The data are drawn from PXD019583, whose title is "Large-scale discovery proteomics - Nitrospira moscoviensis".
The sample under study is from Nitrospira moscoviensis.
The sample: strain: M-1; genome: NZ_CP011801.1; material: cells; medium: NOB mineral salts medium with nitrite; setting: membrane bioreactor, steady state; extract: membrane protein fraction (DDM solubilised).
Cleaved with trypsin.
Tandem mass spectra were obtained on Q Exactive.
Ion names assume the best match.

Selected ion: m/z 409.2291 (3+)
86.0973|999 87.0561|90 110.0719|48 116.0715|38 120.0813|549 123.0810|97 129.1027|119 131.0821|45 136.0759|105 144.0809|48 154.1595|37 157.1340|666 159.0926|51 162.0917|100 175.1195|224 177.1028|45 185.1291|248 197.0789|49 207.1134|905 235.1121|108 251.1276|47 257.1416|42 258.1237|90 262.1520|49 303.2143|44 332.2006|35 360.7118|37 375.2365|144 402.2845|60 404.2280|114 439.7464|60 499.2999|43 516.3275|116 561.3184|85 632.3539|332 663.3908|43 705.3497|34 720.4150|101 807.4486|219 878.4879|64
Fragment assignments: y1 +R (175.1195); y2 +K (303.2143); y3 +V (402.2845); y4 +N (516.3275); y5 +F (663.3908); y5^2+ (332.2006); y6 +G (720.4150); y6^2+ (360.7118); y7 +S (807.4486); y7^2+ (404.2280); y8 +A (878.4879); y8^2+ (439.7464); y4-NH3 (499.2999); a2 (207.1134); int. LA-CO (157.1340); int. LA (185.1291); imm. L/I (86.0973); imm. N (87.0561); imm. F (120.0813)
First choice: SFLASGFNVKR, confident, 99%
Chemical formula: C56H88N16O15 | Monoisotopic mass: 1224.6615 Da | Precursor mass error: +3.2 ppm | Matched intensity: 73% | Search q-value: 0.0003 | Neutral mass: 1224.665 Da